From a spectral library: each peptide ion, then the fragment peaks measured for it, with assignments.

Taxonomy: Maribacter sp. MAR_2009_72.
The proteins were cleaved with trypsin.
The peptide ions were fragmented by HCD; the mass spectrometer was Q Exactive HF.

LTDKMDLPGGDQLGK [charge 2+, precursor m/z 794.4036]
<pre>
(110.071 : 11.5)
(129.102 : 45.6) = y1-H2O
(147.113 : 17.6) = y1
(204.134 : 21.7) = y2
(213.384 : 12.8)
(217.081 : 8.5) = int(TD)
(226.119 : 13.1)
(244.128 : 24.7) = int(DK)
(304.104 : 8.3)
(312.155 : 8.8) = b3-H2O
(313.187 : 15.2)
(317.217 : 8.0) = y3
(428.245 : 8.7) = y4-NH3
(445.277 : 11.2) = y4
(568.273 : 8.4) = int(PGGDQL)
(571.289 : 13.0) = b5-H2O
(589.302 : 10.5) = b5
(653.364 : 8.0)
(674.344 : 7.8) = y7
(686.316 : 9.1) = b6-H2O
(687.344 : 10.2) = y13^2+
(704.326 : 27.3) = b6
(737.869 : 7.5) = y14^2+
(767.911 : 7.9)
(771.396 : 100.0) = y8
(777.376 : 8.6)
(785.404 : 17.2) = p-H2O^2+
(785.895 : 9.7) = p-NH3^2+
(789.419 : 8.1) = a7
(799.401 : 8.6) = b7-H2O
(817.410 : 27.4) = b7
(884.488 : 24.4) = y9
(952.526 : 9.0)
(999.506 : 28.5) = y10
(1056.475 : 10.2)
(1130.542 : 30.7) = y11
(1160.550 : 7.3)
(1161.578 : 17.1)
(1162.566 : 7.3)
(1226.584 : 7.9)
</pre>
Estimated probability: 99%

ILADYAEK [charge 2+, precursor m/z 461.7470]
<pre>
(69.070 : 4.2)
(70.066 : 25.0)
(72.081 : 25.3)
(84.045 : 4.1) = imm E-H2O
(84.081 : 17.0) = imm K-NH3
(86.097 : 100.0) = imm L/I
(87.056 : 3.5)
(88.040 : 5.7) = imm D
(110.071 : 7.8)
(116.071 : 3.9)
(120.081 : 14.7)
(129.102 : 26.3) = y1-H2O
(130.086 : 7.9) = y1-NH3
(131.027 : 5.1)
(136.075 : 24.2) = imm Y
(141.103 : 3.4)
(143.118 : 7.7)
(147.112 : 14.4) = y1
(169.097 : 5.0)
(171.113 : 3.3)
(175.118 : 11.0)
(185.092 : 3.7)
(185.165 : 4.7)
(186.123 : 17.7)
(199.180 : 27.9) = a2
(219.149 : 3.3)
(227.175 : 7.5) = b2
(258.144 : 4.1) = y2-H2O
(260.196 : 3.9)
(276.155 : 3.9) = y2
(318.652 : 3.6)
(326.121 : 7.1)
(350.135 : 2.7) = int(ADY)
(510.255 : 7.7) = y4
(536.255 : 7.0)
(687.433 : 2.7)
(696.314 : 12.7) = y6
(708.329 : 6.0)
(709.343 : 2.7)
(809.407 : 4.0) = y7
</pre>
Estimated probability: 99%

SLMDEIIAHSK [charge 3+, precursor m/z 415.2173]
<pre>
(86.097 : 67.5) = imm L/I
(87.056 : 5.9)
(102.055 : 8.4) = imm E
(104.053 : 27.7) = imm M
(110.071 : 14.5) = imm H
(120.081 : 33.5)
(127.087 : 4.2)
(129.102 : 15.6) = y1-H2O
(133.086 : 5.2)
(136.076 : 10.6)
(147.113 : 8.3) = y1
(155.081 : 4.6)
(159.092 : 6.5)
(173.129 : 100.0) = a2
(175.119 : 8.0)
(201.070 : 5.9)
(201.123 : 16.6) = b2
(204.133 : 5.2)
(209.103 : 4.9) = int(AH)
(217.081 : 4.3) = int(DE-CO)
(219.080 : 5.8) = int(MD-CO)
(232.140 : 6.0)
(234.144 : 6.6) = y2
(245.077 : 10.8) = int(DE)
(247.075 : 17.7) = int(MD)
(269.125 : 8.5)
(304.089 : 4.7)
(322.189 : 6.8) = int(IAH)
(353.191 : 4.8) = y3-H2O
(371.202 : 11.2) = y3
(376.117 : 15.3) = int(MDE)
(380.194 : 9.4)
(397.217 : 12.7)
(418.219 : 5.5)
(442.241 : 17.4) = y4
(522.265 : 4.4) = y9^2+
(555.325 : 30.4) = y5
(668.406 : 12.5) = y6
(797.452 : 10.5) = y7
(912.487 : 11.1) = y8
</pre>
Estimated probability: 99%

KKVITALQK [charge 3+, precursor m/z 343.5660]
<pre>
(72.081 : 33.2) = imm V
(74.061 : 6.7) = y1^2+
(84.081 : 92.0) = imm K-NH3
(86.097 : 100.0) = imm L/I
(101.071 : 7.5) = imm Q
(101.108 : 6.5) = a1
(110.071 : 15.1)
(120.081 : 6.9)
(129.102 : 77.0) = b2^2+
(130.087 : 15.3) = y1-NH3
(136.076 : 6.2)
(147.113 : 22.1) = y1
(174.992 : 8.0)
(175.119 : 9.2)
(183.149 : 7.8)
(197.164 : 10.4)
(212.668 : 30.2)
(213.368 : 8.1)
(213.389 : 6.6)
(214.130 : 16.6)
(221.181 : 6.6)
(226.119 : 7.6)
(228.170 : 29.3) = int(KV)
(240.682 : 6.1)
(242.150 : 6.4) = int(LQ)
(244.129 : 9.7)
(258.145 : 8.2) = y2-NH3
(272.124 : 39.7)
(275.171 : 8.7) = y2
(286.642 : 38.0)
(289.160 : 7.9)
(304.099 : 8.1)
(308.158 : 6.3)
(315.177 : 36.9)
(325.188 : 7.8)
(388.254 : 16.1) = y3
(459.292 : 11.4) = y4
(475.225 : 9.7)
(560.335 : 9.2) = y5
(572.284 : 13.4)
</pre>
Estimated probability: 99%

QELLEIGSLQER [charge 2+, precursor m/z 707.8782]
<pre>
(101.072 : 10.9) = a1
(110.071 : 17.6)
(120.081 : 67.6)
(129.102 : 100.0)
(130.086 : 12.9)
(136.076 : 34.0)
(147.113 : 26.7)
(173.129 : 12.7)
(175.119 : 26.7) = y1
(186.087 : 24.0)
(187.144 : 17.8)
(197.129 : 13.6)
(212.103 : 22.4)
(215.138 : 16.3)
(228.134 : 13.7)
(231.113 : 10.6)
(240.098 : 14.3) = b2-H2O
(243.135 : 14.6)
(244.131 : 10.1)
(244.165 : 11.2)
(251.151 : 13.3)
(258.109 : 17.1) = b2
(353.183 : 11.9) = b3-H2O
(354.166 : 19.1) = b3-NH3
(371.194 : 18.3) = b3
(430.190 : 20.1)
(514.301 : 18.4)
(522.219 : 13.8)
(593.250 : 17.1)
(605.301 : 10.2)
(644.324 : 23.7)
(689.357 : 61.7) = y6
(690.371 : 19.4)
(698.875 : 23.3) = p-H2O^2+
(802.439 : 44.0) = y7
(854.458 : 24.6)
(931.483 : 47.2) = y8
(1006.547 : 27.1)
(1044.567 : 25.9) = y9
(1157.653 : 23.3) = y10
</pre>
Estimated probability: 99%